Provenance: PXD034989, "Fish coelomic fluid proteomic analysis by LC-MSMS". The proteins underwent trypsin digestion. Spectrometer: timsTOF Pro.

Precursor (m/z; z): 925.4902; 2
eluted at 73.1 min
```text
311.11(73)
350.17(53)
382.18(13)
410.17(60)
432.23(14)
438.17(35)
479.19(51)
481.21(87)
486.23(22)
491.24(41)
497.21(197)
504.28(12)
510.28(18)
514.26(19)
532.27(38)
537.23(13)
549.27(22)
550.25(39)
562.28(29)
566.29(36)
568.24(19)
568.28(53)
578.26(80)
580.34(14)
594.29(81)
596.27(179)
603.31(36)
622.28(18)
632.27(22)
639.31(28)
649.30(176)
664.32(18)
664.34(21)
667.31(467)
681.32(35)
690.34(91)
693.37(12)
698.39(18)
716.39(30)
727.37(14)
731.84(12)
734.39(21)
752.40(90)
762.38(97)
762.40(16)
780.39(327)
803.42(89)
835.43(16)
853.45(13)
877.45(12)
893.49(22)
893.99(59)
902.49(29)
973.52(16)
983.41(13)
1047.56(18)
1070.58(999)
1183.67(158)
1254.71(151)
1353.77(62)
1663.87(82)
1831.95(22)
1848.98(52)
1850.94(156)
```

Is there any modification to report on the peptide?
Yes, as follows: oxidation on M4.

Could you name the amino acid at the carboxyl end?
Lysine (K).

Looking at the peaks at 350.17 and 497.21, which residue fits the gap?
They sit 147.04 apart, and that matches methionine (M) with oxidation (residue mass 147.04).

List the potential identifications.
1) SVYM[Oxidation]VAIPAVIQAGSEAK - 0.99

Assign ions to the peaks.
y5 at 491.24, y6 +A at 562.28, y7 +Q at 690.34, y8 +I at 803.42, y9 +V at 902.49, y10 +A at 973.52, y11 +P at 1070.58, y12 +I at 1183.67, y13 +A at 1254.71, y14 +V at 1353.77, y16 +YM[Oxidation] at 1663.87, b3 +SVY at 350.17, b4 +M[Oxidation] at 497.21, b5 +V at 596.27, b6 +A at 667.31, b7 +I at 780.39, b8 +P at 877.45, b10 +AV at 1047.56, b4-H2O at 479.19, b5-CH4SO at 532.27, b5-H2O at 578.26, b6-CH4SO at 603.31, b6-H2O at 649.30, b7-CH4SO at 716.39, b7-H2O at 762.38, a5 at 568.28, a6 at 639.31, a7 at 752.40, p-CH4SO^2+ at 893.49, int(YM[Oxidation]) at 311.11, int(VYM[Oxidation]) at 410.17, int(YM[Oxidation]VA) at 481.21, int(PAVIQA) at 580.34

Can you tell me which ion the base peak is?
The ion y11 gives the peak at m/z 1070.58; it corresponds to the last 11 residues (PAVIQAGSEAK), charge 1+.

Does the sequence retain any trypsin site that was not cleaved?
Missed sites: 0.

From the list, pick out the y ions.
y5, y6, y7, y8, y9, y10, y11, y12, y13, y14 and y16.

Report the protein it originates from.
Alpha-2-macroglobulin-like (A0A8C7TLC0, Oncorhynchus mykiss), residues 29 to 46.